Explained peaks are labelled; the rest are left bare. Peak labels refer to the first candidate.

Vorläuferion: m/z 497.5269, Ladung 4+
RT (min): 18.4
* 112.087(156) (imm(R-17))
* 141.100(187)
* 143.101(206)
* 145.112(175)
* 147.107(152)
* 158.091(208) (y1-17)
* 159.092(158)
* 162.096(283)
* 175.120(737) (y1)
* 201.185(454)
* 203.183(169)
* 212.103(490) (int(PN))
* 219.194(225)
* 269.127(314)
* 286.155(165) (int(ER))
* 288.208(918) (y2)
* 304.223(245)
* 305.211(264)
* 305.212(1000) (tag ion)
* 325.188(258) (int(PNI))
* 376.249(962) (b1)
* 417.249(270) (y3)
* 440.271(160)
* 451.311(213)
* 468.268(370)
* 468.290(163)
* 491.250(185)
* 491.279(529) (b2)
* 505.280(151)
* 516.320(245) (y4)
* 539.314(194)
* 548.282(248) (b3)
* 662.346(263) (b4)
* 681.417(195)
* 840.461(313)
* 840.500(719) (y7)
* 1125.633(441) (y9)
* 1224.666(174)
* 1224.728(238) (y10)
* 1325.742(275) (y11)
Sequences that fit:
1) [+304.2054]-ADGNTVERPNIVELR - 0.99
Modifications: an iTRAQ 8-plex tag on the N-terminus
Formula: C77[13C]7H143N26[15N]O28
Calculated monoisotopic mass: 1986.0801 Da
Precursor error: -0.8 ppm
Bond coverage: 11 of 14
Protein: glycogen phosphorylase (TEU_05825, A0A097QTT7)
Residues: 763-777
Taxon: Thermococcus eurythermalis
Observed mass: 1986.078 Da
Residues whose order the peaks leave open: E7-R8, P9-I11

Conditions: The sample was taken from Thermococcus eurythermalis. Sample details: strain: A501; material: cells; medium: Thermococcales rich medium; time: mid-exponential phase; mixed conditions: pH 4, pH 7 (control), pH 9; genome: CP008887-CP008888. Proteins were subjected to digestion with trypsin. Instrument | TripleTOF 5600.